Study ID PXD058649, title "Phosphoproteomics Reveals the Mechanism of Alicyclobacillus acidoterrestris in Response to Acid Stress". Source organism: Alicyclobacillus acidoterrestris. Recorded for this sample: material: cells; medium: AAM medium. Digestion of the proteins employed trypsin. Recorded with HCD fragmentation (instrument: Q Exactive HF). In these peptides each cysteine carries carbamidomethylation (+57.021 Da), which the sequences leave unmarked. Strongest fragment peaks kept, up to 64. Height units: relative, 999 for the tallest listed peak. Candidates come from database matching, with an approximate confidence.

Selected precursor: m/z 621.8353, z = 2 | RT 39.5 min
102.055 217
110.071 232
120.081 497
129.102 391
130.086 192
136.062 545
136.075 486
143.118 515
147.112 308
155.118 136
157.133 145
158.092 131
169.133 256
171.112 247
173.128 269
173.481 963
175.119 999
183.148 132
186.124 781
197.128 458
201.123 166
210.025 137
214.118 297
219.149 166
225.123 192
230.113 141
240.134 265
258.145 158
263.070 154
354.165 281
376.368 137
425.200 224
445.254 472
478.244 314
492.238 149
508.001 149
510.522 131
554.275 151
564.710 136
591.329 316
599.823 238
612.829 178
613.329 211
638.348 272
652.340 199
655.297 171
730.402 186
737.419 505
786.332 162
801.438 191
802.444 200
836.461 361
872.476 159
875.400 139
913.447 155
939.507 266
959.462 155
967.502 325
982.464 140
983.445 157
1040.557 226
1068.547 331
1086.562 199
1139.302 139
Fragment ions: 175.119 [y1], 478.244 [y4], 591.329 [y5], 445.254 [y8(2+)], 225.123 [b2], 354.165 [b3], 425.200 [b4], 652.340 [b6], 836.461 [b8], 967.502 [b9], 1068.547 [b10], 158.092 [y1-NH3], 730.402 [y6-NH3], 801.438 [y7-NH3], 872.476 [y8-NH3], 197.128 [a2], 939.507 [a9], 1040.557 [a10], 612.829 [precursor-H2O(2+)], 102.055 [Imm-E], 613.329 [precursor-H2O(2+) iso1]
Candidate: [Gln->pyro-Glu]-QIEAARIAMTR (high, 99%)
Modified residues: cyclisation to pyroglutamate on the N-terminus
Elemental formula: C52H91N17O16S
Precursor mass error: +0.8 ppm
Cleavages seen: 8 of 10
From protein: Large ribosomal subunit protein uL16 (rplP, T0BYL0)
Position in protein: 46-56
Organism: Alicyclobacillus acidoterrestris
Observed mass: 1241.656 Da
Order not fixed by the main ion series: Q1-I2, A5-R6